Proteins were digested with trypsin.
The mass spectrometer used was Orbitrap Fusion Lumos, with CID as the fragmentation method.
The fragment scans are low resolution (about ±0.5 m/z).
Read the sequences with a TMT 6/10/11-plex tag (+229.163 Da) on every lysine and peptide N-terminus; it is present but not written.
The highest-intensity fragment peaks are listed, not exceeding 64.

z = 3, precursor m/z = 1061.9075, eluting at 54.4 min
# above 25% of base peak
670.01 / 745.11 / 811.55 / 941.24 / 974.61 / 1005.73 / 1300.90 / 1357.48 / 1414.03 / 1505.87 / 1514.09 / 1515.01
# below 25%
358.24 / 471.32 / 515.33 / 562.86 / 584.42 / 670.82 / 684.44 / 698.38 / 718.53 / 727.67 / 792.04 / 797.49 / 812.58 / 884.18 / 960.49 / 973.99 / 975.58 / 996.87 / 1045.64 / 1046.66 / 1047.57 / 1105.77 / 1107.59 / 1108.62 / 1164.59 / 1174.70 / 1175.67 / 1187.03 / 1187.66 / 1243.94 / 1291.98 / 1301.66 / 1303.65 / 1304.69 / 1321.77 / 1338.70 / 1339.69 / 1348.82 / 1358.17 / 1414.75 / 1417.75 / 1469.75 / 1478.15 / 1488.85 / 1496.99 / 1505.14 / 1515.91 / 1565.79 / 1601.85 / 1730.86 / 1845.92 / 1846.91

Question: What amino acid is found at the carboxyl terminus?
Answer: R, that is, arginine.

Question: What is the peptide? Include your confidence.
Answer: QILNLYAEENAIEDTIFYLGEALRR
Conf.: firm

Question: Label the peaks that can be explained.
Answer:
b1+: 358.24
b2+: 471.32
y4+: 515.33
y9++: 562.86
b3+: 584.42
y11++: 670.01
y6-NH3+: 684.44
b4+: 698.38
y12-H2O++: 718.53
y12++: 727.67
b11++: 745.11
y7-NH3+: 797.49
b5+: 811.55
b5+ iso1: 812.58
y15++: 884.18
y16++: 941.24
y8-NH3+: 960.49
b15++: 973.99
b6+: 974.61
b6+ iso1: 975.58
y17++: 1005.73
b7+: 1045.64
b7+ iso1: 1046.66
y19++: 1105.77
y9-NH3+: 1107.59
y9-NH3+ iso1: 1108.62
b8+: 1174.70
b8+ iso1: 1175.67
y20++: 1187.03
y21++: 1243.94
y22++: 1300.90
b9+: 1303.65
b9+ iso1: 1304.69
y11-NH3+: 1321.77
y11+: 1338.70
y11+ iso1: 1339.69
y23++: 1357.48
y24++: 1414.03
b10+: 1417.75
b11+: 1488.85
b24++: 1505.14
y13-NH3+: 1565.79
b12+: 1601.85
b13+: 1730.86
b14+: 1845.92
b14+ iso1: 1846.91

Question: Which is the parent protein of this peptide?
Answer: Tumor susceptibility gene 101 protein (TSG101, Q99816), residues 327 to 351.

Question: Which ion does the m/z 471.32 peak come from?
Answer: Assignment for m/z 471.32: b2+, i.e. the first 2 residues (QI), charge 1+.